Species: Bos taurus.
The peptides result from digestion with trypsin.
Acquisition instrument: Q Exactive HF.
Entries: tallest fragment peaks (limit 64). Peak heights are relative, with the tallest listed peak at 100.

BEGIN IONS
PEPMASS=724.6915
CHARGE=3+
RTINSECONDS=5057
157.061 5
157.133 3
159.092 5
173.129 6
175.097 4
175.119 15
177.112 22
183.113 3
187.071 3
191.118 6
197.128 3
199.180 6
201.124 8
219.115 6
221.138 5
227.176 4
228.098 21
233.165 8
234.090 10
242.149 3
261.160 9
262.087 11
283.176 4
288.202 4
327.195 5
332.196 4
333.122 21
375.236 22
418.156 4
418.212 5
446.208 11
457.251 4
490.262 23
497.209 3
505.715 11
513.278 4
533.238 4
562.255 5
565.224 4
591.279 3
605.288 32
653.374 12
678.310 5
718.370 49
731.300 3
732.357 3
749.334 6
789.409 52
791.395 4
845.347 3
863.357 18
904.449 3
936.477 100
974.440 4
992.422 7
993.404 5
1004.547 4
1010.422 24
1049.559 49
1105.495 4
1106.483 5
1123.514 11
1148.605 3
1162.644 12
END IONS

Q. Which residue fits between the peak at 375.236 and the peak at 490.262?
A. The spacing of 115.026 matches aspartate (D), whose residue mass is 115.027.

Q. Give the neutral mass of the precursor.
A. Computed: 2171.053 Da. Method: (m/z − 1.00728) × 3.

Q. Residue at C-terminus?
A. R = arginine.

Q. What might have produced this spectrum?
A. SC(+71.04)AISSENFLIFALDDSLR
Assignment confidence: 99%

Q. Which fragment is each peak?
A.
  173.129 internal IS-CO
  175.119 y1
  183.113 internal IS-H2O
  191.118 internal FA-CO
  199.180 internal LI-CO
  201.124 internal IS
  219.115 internal FA
  227.176 internal LI
  233.165 internal FL-CO
  234.090 a2
  261.160 internal FL
  262.087 b2
  288.202 y2
  332.196 internal IFA
  333.122 b3
  375.236 y3
  418.156 internal SSEN
  418.212 a4
  446.208 b4
  490.262 y4
  533.238 b5
  605.288 y5
  718.370 y6
  731.300 b7-H2O
  789.409 y7
  845.347 b8-H2O
  863.357 b8
  936.477 y8
  992.422 b9-H2O
  993.404 b9-NH3
  1010.422 b9
  1049.559 y9
  1105.495 b10-H2O
  1106.483 b10-NH3
  1123.514 b10
  1162.644 y10

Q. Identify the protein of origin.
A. Low-density lipoprotein receptor-related protein 2 (LRP2, F1N6H1), residues 2377 to 2395.